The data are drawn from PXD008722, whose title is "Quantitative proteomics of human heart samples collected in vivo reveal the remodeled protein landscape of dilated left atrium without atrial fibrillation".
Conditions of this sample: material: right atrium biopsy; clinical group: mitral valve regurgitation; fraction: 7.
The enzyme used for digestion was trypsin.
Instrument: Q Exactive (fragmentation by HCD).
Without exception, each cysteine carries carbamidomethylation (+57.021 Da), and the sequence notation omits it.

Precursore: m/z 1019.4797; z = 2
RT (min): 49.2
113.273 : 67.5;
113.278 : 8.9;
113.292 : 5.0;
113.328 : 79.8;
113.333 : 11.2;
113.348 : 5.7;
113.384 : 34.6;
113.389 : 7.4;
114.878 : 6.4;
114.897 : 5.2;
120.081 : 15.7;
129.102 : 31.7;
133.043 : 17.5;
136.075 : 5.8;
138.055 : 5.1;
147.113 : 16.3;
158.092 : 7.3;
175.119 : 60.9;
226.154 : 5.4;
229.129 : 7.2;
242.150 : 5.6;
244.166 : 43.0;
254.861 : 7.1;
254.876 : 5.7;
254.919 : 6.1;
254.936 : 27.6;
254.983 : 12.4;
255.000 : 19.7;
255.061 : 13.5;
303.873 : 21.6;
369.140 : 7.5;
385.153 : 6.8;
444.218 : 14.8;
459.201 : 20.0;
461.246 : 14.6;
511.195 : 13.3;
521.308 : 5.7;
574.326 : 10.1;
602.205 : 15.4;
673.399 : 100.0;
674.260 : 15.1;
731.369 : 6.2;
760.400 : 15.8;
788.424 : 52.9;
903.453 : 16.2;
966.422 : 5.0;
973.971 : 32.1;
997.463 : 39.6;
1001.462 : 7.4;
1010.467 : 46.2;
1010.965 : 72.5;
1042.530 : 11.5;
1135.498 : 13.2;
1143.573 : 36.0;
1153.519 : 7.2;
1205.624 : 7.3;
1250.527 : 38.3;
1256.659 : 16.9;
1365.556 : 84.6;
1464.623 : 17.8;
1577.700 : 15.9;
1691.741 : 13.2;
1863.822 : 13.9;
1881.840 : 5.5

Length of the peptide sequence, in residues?
The peptide has 17 residues.

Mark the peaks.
{"y1": 175.119, "y4": 461.246, "y5": 574.326, "y6": 673.399, "y7": 788.424, "y8": 903.453, "b3": 385.153, "b5": 602.205, "b9": 1135.498, "b10": 1250.527, "b11": 1365.556, "b12": 1464.623, "b13": 1577.700, "b14": 1691.741, "b16": 1863.822, "y1-NH3": 158.092, "y2-NH3": 229.129, "y4-NH3": 444.218, "y9-NH3": 1042.530, "y10-NH3": 1143.573, "y11-NH3": 1256.659, "precursor-H2O++": 1010.467, "precursor-NH3++": 1010.965, "imm C(cam)": 133.043, "imm Y": 136.075}

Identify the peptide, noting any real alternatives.
(-17.03)-QLCGCYLTRDDVLNTAR
Match confidence: 99%

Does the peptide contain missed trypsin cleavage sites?
Missed sites: 1, after R9.